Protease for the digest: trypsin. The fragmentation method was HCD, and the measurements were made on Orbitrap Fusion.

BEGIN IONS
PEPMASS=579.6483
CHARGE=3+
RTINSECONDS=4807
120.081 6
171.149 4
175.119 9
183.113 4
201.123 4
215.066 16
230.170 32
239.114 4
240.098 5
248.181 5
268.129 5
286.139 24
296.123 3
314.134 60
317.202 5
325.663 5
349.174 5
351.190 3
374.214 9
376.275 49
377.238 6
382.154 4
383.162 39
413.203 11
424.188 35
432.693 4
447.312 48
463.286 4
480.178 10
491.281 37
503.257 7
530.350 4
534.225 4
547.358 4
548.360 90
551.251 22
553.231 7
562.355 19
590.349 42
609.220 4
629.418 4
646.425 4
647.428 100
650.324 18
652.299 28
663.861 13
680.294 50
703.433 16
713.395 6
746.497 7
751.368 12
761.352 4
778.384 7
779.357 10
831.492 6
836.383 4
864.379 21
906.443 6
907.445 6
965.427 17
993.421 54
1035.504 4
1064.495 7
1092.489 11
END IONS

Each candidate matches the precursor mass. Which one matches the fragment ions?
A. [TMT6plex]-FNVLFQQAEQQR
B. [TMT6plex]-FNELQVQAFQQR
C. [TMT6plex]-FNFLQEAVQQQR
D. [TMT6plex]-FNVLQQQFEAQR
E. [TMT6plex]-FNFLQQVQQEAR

It's D: [TMT6plex]-FNVLQQQFEAQR.

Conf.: very high
Matched peaks:
| m/z | ion |
|---|---|
| 120.081 | immonium F |
| 175.119 | y1 |
| 230.170 | whole tag |
| 325.663 | y5²⁺ |
| 374.214 | y3 |
| 377.238 | b1 |
| 463.286 | a2 |
| 491.281 | b2 |
| 503.257 | y4 |
| 562.355 | a3 |
| 590.349 | b3 |
| 650.324 | y5 |
| 703.433 | b4 |
| 761.352 | y6-NH3 |
| 778.384 | y6 |
| 831.492 | b5 |
| 906.443 | y7 |
| 907.445 | y7 M+1 |